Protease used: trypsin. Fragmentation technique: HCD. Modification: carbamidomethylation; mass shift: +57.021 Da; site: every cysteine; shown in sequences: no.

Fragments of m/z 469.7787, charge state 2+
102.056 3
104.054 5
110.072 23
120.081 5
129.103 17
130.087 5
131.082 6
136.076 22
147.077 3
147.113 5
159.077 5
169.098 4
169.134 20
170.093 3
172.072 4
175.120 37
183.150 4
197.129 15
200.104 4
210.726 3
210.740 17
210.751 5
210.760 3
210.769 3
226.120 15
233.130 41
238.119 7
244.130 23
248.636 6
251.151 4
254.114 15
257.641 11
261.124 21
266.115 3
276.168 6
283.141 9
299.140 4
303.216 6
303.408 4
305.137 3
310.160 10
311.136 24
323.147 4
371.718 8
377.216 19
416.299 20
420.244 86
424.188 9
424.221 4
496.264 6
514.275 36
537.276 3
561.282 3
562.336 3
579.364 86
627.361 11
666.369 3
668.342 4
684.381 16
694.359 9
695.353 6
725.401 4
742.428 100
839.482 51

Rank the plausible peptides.
VPYYLKR
Posterior probability: 99%
Other contenders: n/a

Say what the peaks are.
175.120	y1
303.216	y2
416.299	y3
579.364	y4
742.428	y5
371.718	y5++
839.482	y6
420.244	y6++
197.129	b2
562.336	y4-NH3
725.401	y5-NH3
169.134	a2
233.130	internal-PY-CO
261.124	internal-PY
424.188	internal-PYY
537.276	internal-PYYL
136.076	imm(Y)

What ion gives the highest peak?
The identity of the m/z 742.428 peak is y5: the last 5 residues (YYLKR), charge 1+.

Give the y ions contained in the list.
y1, y2, y3, y4, y5 and y6.

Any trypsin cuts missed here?
Missed sites: 1, after K6.

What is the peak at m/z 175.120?
The peak at m/z 175.120 is y1: the last residue (R), charge 1+.